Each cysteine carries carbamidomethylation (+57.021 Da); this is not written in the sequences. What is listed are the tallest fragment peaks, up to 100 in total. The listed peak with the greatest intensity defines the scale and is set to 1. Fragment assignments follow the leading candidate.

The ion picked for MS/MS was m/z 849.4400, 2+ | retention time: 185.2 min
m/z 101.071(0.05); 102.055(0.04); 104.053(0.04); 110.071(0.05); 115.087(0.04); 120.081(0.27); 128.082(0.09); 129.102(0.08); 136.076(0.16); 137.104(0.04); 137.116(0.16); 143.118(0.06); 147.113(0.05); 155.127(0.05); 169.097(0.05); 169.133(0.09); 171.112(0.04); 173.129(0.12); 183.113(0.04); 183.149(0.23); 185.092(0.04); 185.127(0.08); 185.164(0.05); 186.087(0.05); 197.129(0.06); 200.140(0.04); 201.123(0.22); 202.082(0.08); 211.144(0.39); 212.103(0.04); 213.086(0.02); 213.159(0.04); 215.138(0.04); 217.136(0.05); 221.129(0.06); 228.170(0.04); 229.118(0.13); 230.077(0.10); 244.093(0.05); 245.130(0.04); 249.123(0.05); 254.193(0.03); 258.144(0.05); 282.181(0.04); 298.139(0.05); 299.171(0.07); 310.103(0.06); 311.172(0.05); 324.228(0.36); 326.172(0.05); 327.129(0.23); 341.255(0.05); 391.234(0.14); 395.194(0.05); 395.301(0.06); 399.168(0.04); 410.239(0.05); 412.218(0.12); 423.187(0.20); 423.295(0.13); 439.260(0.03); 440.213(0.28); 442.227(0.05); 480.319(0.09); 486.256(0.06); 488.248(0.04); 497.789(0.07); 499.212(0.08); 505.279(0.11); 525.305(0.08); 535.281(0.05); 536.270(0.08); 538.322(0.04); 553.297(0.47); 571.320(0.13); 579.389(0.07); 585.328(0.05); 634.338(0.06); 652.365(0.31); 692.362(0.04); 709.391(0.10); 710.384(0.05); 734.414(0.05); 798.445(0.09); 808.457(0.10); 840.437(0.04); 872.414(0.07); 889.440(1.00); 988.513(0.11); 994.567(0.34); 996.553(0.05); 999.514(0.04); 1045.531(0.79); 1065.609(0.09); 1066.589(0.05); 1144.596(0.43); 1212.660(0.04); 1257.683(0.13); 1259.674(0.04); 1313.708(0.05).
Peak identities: 147.113 -> y1 +K, 391.234 -> y3 +PF, 505.279 -> y4 +N, 889.440 -> y8, 988.513 -> y9 +V, 1045.531 -> y10 +G, 1144.596 -> y11 +V, 1257.683 -> y12 +L, 734.414 -> y14^2 +PL, 230.077 -> b2 +ND, 327.129 -> b3 +P, 440.213 -> b4 +L, 553.297 -> b5 +L, 652.365 -> b6 +V, 709.391 -> b7 +G, 808.457 -> b8 +V, 129.102 -> y1-H2O, 488.248 -> y4-NH3, 872.414 -> y8-NH3, 310.103 -> b3-NH3, 423.187 -> b4-NH3, 536.270 -> b5-NH3, 692.362 -> b7-NH3, 202.082 -> a2, 412.218 -> a4, 525.305 -> a5, 840.437 -> precursor-NH3^2, 169.097 -> int. PA, 169.133 -> int. VP-CO, 183.149 -> int. PL-CO, 185.092 -> int. DP-CO, 185.164 -> int. LV-CO, 197.129 -> int. VP, 211.144 -> int. PL, 212.103 -> int. NP, 213.086 -> int. DP, 213.159 -> int. LV, 244.093 -> int. EN, 245.130 -> int. PF, 324.228 -> int. PLL, 326.172 -> int. DPL, 423.295 -> int. PLLV, 480.319 -> int. PLLVG, 499.212 -> int. PASEN, 579.389 -> int. PLLVGV, 102.055 -> E immonium, 120.081 -> F immonium
Match: NDPLLVGVPASENPFK isolated at M+1 [probable, 90%]
Modifications: none; Theoretical neutral mass: 1695.8832 Da; Share of listed intensity explained: 67%; Bond coverage: 10 of 15; Protein match: Guanine nucleotide-binding protein G(I)/G(S)/G(O) subunit gamma-7 (GNG7, O60262); Position in protein: 45-60; Species: Homo sapiens; Precursor neutral mass: 1696.865 Da (M+1 peak); Order not shown by the fragments: N1-D2, P9-E12, P14-F15

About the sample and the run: The sample was sourced from Homo sapiens. Peptides were generated by digestion with trypsin. These are HCD spectra.